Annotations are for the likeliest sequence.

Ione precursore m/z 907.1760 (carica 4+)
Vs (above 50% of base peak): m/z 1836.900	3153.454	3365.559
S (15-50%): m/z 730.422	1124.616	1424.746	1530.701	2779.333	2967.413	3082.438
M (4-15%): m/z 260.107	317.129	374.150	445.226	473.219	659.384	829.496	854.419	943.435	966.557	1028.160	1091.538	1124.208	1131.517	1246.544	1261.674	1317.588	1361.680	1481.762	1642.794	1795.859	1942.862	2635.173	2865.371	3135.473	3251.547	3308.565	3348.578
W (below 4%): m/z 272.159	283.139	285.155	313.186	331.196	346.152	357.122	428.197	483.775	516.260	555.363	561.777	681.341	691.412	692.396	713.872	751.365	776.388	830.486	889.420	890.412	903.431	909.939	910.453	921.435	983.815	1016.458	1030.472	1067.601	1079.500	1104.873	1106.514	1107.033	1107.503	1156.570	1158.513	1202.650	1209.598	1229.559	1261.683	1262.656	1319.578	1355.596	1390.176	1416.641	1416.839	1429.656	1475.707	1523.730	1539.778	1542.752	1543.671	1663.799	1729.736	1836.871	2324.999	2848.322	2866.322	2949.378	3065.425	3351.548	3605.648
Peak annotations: 260.107 b2 | 272.159 internal GTI | 285.155 internal GGVA | 313.186 internal VGGV | 317.129 b3 | 346.152 a4 | 374.150 b4 | 445.226 a5 | 473.219 b5 | 483.775 y10^2 | 659.384 y7 | 730.422 y8 | 829.496 y9 | 909.939 y18-H2O^2 | 910.453 y18-NH3^2 | 966.557 y10 | 1028.160 y29^3 | 1067.601 y11 | 1106.514 y21^2 | 1124.616 y12 | 1261.674 y13 | 1390.176 y26^2 | 1424.746 y14 | 1475.707 y28-NH3^2 | 1539.778 y15 | 1836.900 y18 | 2779.333 y26 | 2848.322 y27-H2O | 2866.322 y27 | 2949.378 y28-H2O | 2967.413 y28 | 3065.425 y29-NH3 | 3082.438 y29 | 3135.473 y30-H2O | 3153.454 y30 | 3348.578 y33-H2O
Matches:
1. C(cam)VGGVADTSPGAWRPYDPAEDYHGTHVAGTIAAAR [99%]
Mods: carbamidomethylation on C1
Formula: C157H233N47O51S
Share of listed intensity explained: 56%
Bond coverage: 19 of 34
Organism: Streptomyces rimosus
Precursor neutral mass: 3624.675 Da
Residues the ladder does not order: C1-V2, P10-R14, P15-D17, P18-E20, G29-R35

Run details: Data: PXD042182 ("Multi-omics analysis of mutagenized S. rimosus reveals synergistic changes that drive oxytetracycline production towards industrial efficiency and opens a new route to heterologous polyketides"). Sampled organism(s): Streptomyces rimosus subsp. rimosus. Recorded for this sample: material: cells. Proteins were subjected to digestion with trypsin. Which instrument? Q Exactive HF. Fragment m/z values are singly charged equivalents where a charge could be assigned, and as recorded otherwise.